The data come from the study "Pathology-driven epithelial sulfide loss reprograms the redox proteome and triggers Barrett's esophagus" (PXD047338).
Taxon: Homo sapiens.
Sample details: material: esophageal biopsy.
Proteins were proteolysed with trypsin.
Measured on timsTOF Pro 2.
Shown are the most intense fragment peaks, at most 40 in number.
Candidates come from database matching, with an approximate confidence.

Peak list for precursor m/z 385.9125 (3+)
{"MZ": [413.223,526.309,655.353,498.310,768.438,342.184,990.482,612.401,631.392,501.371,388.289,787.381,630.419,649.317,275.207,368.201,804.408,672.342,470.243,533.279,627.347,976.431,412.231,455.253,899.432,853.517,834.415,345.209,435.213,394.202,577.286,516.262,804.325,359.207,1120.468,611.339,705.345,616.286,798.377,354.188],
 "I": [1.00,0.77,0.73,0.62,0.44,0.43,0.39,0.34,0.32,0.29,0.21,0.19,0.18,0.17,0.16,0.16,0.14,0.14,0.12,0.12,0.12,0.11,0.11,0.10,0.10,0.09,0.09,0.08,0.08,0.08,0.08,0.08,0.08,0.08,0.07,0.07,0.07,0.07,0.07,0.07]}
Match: RQGALELIKK - 99%
Formula: C51H94N16O14
Explained intensity: 60%
Bonds covered: 6 of 9
Protein match: Complement C3 (C3, P01024)
Location: 1042-1051
Taxon: Homo sapiens
Precursor neutral mass: 1154.716 Da
Order taken from the database: R1-G3
Fragment assignments:
275.207: y2+
342.184: b3+
388.289: y3+
413.223: b4+
498.310: a5+
501.371: y4+
526.309: b5+
612.401: y5-H2O+
630.419: y5+
655.353: b6+
768.438: b7+